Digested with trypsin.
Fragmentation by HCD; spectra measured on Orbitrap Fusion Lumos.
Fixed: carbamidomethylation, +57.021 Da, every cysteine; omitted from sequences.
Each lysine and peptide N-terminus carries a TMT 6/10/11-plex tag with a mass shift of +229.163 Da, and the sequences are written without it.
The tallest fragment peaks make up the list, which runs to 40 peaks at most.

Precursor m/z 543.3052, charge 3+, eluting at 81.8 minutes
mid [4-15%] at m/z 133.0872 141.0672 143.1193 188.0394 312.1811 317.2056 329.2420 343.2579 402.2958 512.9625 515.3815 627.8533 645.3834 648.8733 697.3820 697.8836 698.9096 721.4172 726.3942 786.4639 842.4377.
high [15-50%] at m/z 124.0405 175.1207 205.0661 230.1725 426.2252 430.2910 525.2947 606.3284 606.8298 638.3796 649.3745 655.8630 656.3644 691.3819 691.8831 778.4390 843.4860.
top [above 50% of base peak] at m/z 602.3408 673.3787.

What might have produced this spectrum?
VTGDALGM[+15.9949]LVNHR
Confidence: firm, 99%

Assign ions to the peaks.
175.12: y1; 205.07: internal GM[+15.9949]; 230.17: whole tag; 312.18: y2; 329.24: b1; 402.30: a2; 426.23: y3; 430.29: b2; 525.29: y4; 602.34: b4; 638.38: y5; 645.38: a5; 673.38: b5; 721.42: y6-CH4SO; 778.44: y7-CH4SO; 786.46: b6; 842.44: y7; 843.49: b7

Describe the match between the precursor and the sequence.
Referenced to the computed m/z of 543.2978, the error is +13.7 ppm.

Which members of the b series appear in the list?
b1, b2, b4, b5, b6 and b7.

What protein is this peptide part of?
60 kDa chaperonin (Dhaf_0716, B8FVZ4), residues 256 to 268.